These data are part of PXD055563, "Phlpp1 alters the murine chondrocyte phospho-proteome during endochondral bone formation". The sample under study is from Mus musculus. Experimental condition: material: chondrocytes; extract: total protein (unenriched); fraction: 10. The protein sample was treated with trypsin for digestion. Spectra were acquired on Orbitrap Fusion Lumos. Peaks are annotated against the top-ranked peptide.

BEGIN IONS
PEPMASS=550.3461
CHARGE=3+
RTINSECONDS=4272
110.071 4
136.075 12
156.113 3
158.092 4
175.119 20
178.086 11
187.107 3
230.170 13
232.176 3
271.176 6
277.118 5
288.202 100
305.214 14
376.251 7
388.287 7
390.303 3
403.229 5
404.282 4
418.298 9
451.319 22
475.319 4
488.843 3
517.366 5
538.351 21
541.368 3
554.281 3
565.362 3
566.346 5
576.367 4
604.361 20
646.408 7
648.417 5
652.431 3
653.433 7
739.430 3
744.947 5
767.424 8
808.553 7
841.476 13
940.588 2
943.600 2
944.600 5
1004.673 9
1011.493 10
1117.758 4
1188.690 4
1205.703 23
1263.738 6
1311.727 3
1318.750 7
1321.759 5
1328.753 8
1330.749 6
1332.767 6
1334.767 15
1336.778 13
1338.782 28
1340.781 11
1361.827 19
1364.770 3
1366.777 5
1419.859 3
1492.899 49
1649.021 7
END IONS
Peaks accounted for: 175.119 (y1) | 288.202 (y2) | 403.229 (y3) | 841.476 (y7) | 376.251 (b1) | 808.553 (b2) | 1004.673 (b4) | 1117.758 (b5) | 1361.827 (b7) | 158.092 (y1-NH3) | 271.176 (y2-NH3) | 1649.021 (parent) | 554.281 (int(PVLED)) | 305.214 (cleaved tag)
Peptide matches:
1. (tmtpro)-AK(tmtpro)PVLEDLR - 0.99
PTMs: a TMTpro tag on the N-terminus and a TMTpro tag on K2 | Theoretical neutral mass: 1648.0169 Da | Error: -0.3 ppm | Cleavages seen: 7 of 8 | Protein match: Apolipoprotein A-I (APOA1, P15497) | Organism: Bos taurus | Neutral mass: 1648.016 Da